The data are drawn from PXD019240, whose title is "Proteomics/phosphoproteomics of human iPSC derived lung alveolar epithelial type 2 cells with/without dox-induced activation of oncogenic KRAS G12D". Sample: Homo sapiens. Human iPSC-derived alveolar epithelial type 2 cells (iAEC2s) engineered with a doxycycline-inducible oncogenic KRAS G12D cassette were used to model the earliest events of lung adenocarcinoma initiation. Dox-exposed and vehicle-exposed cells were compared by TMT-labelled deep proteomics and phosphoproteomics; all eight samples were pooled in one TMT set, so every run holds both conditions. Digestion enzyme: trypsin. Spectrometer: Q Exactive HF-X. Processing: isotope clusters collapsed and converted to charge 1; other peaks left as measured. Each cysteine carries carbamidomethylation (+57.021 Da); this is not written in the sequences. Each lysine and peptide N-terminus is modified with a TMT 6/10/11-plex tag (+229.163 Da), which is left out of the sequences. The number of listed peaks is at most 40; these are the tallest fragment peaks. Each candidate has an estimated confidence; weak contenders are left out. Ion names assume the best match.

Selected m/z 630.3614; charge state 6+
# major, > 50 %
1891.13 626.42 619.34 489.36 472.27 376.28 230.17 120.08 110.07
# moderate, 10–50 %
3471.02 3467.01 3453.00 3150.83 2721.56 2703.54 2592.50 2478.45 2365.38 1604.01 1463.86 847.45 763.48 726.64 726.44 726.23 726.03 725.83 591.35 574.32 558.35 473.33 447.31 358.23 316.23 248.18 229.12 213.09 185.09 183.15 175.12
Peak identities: 376.28 is y1 +K; 489.36 is y2 +L; 626.42 is y3 +H; 763.48 is y4 +H; 1604.01 is y9; 2365.38 is y13; 2478.45 is y14 +L; 2592.50 is y15 +N; 358.23 is b1 +Q; 472.27 is b2 +N; 619.34 is b3 +F; 847.45 is b5 +ID; 2703.54 is y16-NH3; 591.35 is a3; 185.09 is internal DP-CO; 213.09 is internal DP; 229.12 is internal ID; 110.07 is imm(H); 120.08 is imm(F); 230.17 is intact tag
ID: QNFIDPLQNLCEKDLKEIQHHLK
Probability: 99%
Modified residues: only the fixed ones
Calculated monoisotopic mass: 3776.1219 Da
Mass error: +0.8 ppm
Intensity explained: 65%
Cleavages seen: 12 of 22
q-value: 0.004
Protein: Endophilin-A2 (SH3GL1, Q99961)
Protein positions: 137-159
Protein's organism: Homo sapiens
Precursor neutral mass: 3776.125 Da
Order taken from the database: I4-D5, P6-Q8, C11-D14, L15-Q19